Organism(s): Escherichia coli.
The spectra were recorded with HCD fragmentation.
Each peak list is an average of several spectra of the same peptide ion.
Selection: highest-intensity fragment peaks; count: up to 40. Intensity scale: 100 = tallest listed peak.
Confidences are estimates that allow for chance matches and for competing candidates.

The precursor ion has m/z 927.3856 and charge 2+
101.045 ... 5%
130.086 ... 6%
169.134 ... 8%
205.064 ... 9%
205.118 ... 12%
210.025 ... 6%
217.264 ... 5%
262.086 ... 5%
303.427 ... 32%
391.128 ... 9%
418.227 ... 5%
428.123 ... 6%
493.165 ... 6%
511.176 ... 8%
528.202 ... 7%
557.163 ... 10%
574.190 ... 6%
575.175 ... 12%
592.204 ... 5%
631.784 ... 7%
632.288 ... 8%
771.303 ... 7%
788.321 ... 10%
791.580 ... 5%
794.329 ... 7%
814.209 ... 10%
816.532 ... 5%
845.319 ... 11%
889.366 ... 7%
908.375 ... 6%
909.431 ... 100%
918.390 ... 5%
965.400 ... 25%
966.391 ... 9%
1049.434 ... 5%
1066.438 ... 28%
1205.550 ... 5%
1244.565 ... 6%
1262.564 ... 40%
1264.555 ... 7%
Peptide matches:
- GM[Oxidation]GESNPVTGNTC[Carbamidomethyl]DNVK[Carboxymethyl] - 99%
Modifications: oxidation on M2, carbamidomethylation on C13 and carboxymethylation on K17
Formula: C71H116N22O32S2
Monoisotopic mass: 1852.7567 Da
Source protein: Outer membrane protein A (ompA, P0A910)
Species: Escherichia coli
Order not fixed by the main ion series: G1-M2, S5-N6, P7-V8, T12-D14, N15-V16
Peak identities: 1262.56: y11; 1066.44: y9; 965.40: y8; 575.18: b6-NH3; 205.12: y1; 788.32: b8; 391.13: b4; 966.39: y8 isotope; 205.06: b2; 632.29: y11++ isotope; 528.20: b6-CH4SO; 889.37: b9; 794.33: y6; 631.78: y11++; 771.30: b8-NH3; 1244.57: y11-H2O; 574.19: b6-H2O; 908.38: y7; 262.09: b3; 592.20: b6; 418.23: y3; 1049.43: y9-NH3; 918.39: prec-H2O++